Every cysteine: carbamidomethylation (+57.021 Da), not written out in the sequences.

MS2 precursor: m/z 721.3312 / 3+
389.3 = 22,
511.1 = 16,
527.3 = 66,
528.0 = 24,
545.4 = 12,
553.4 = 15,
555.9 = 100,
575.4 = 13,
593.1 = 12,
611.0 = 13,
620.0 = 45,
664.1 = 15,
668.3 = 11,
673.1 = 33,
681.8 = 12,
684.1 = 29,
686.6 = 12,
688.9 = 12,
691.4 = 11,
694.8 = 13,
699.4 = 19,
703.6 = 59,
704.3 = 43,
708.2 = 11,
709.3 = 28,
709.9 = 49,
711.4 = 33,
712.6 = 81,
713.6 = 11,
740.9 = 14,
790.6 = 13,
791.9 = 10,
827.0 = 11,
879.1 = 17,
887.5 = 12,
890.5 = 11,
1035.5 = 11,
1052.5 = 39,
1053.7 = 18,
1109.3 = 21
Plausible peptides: unknown
Observed mass: 2160.972 Da

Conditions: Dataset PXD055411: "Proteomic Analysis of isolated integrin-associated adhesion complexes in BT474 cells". The sample material stems from Homo sapiens. Sample details: strain: BT474; material: isolated integrin-associated adhesion complexes. Instrument: LTQ FT. The fragment scans are low resolution (about ±0.5 m/z).